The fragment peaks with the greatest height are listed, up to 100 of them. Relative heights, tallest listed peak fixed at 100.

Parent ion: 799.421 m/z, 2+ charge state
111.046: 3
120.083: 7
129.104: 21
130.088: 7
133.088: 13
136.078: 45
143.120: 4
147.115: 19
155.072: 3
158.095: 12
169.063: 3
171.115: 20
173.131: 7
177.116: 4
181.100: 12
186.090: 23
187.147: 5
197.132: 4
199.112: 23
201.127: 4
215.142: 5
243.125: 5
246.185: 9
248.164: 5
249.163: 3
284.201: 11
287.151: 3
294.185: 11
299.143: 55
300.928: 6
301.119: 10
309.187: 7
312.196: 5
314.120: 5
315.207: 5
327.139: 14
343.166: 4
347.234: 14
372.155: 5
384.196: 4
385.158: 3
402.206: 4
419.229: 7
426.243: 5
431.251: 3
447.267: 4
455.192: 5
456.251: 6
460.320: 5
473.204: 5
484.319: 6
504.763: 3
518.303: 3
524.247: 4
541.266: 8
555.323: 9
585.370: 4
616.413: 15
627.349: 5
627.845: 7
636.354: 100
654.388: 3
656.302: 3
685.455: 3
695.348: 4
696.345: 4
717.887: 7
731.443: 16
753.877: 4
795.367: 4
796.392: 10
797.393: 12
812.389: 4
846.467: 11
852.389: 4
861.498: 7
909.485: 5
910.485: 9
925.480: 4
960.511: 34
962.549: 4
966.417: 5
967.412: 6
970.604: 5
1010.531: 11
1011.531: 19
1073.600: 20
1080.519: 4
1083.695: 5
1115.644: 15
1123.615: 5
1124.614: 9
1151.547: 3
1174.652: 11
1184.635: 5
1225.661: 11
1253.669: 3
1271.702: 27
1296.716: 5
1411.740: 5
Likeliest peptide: YYPTINDN(deam)GVITVK
Certainty: 0.99
Competing matches: none close
Modified residues: deamidation on N8; Elemental formula: C73H112N16O24; Calculated mass: 1596.8035 Da; Intensity explained: 58%; Cleavages seen: 12 of 13; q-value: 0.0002; Protein: Beta-lactamase-related domain-containing protein (CKN69_05765, A0A7Z8CYU7); Stretches of unproven order: G9-V10
Peak assignments: 129.10 (y1-H2O); 130.09 (y1-NH3); 136.08 (Y immonium); 147.12 (y1); 171.12 (int PT-CO); 173.13 (int TV-CO); 181.10 (int PT-H2O); 187.15 (int TI-CO); 197.13 (int TI-H2O); 199.11 (int PT); 201.13 (int TV); 215.14 (int TI); 246.19 (y2); 294.19 (int PTI-H2O); 299.14 (a2); 312.20 (int PTI); 327.14 (b2); 343.17 (int IND); 347.23 (y3); 426.24 (int PTIN); 460.32 (y4); 541.27 (int PTIND); 616.41 (y6); 627.35 (y12-H2O(2+)); 627.85 (y12-NH3(2+)); 636.35 (y12(2+)); 656.30 (int PTINDN(deam)); 717.89 (y13(2+)); 731.44 (y7); 846.47 (y8); 960.51 (y9); 1073.60 (y10); 1174.65 (y11); 1271.70 (y12)

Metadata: The enzyme used for digestion was trypsin. Data were collected with HCD fragmentation on Q Exactive HF-X.